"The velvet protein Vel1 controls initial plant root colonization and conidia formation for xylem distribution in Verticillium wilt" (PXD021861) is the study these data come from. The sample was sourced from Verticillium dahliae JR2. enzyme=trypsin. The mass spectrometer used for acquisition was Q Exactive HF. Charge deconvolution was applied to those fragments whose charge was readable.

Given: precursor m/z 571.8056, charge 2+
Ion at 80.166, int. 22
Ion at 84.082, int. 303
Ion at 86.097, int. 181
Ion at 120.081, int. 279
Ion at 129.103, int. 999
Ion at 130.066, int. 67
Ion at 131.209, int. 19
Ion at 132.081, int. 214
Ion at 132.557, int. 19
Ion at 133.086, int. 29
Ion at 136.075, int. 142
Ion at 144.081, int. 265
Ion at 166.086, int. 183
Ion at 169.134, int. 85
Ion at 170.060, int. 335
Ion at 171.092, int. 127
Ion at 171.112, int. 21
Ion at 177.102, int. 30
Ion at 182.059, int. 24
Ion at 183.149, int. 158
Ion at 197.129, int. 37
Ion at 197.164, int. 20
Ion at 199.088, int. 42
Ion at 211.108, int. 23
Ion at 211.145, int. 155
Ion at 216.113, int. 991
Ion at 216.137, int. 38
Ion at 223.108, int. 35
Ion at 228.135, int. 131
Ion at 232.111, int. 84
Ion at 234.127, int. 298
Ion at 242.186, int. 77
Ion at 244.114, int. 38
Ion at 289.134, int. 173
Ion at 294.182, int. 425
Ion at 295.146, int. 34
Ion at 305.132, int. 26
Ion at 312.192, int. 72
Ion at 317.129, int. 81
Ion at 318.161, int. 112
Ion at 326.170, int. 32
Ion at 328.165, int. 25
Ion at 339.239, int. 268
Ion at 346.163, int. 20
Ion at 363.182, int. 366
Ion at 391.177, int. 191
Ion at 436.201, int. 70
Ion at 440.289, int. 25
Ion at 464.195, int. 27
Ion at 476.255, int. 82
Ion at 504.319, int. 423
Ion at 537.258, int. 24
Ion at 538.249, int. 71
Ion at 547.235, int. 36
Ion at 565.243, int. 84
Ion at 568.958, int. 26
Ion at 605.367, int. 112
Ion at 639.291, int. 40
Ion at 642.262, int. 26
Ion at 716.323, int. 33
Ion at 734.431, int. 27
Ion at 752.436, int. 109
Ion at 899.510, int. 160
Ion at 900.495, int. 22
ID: [Carbamidomethyl]-WFFTPLKF, strong
Calculated monoisotopic mass: 1141.5961 Da | Mass error: +0.5 ppm | Backbone bonds with an ion: 6 of 7 | Precursor neutral mass: 1141.597 Da | Stretches of unproven order: P5-L6
Identified fragments: y1 = 166.086; y2 = 294.182; y4 = 504.319; y5 = 605.367; y6 = 752.436; y7 = 899.510; b2 = 391.177; b3 = 538.249; b4 = 639.291; y6-H2O = 734.431; a1 = 216.113; a2 = 363.182; int. PL-CO = 183.149; int. PL = 211.145; int. LK = 242.186; int. FF = 295.146; int. TPL = 312.192; int. PLK = 339.239; int. TPLK = 440.289; K-NH3 immonium = 84.082; L/I immonium = 86.097; F immonium = 120.081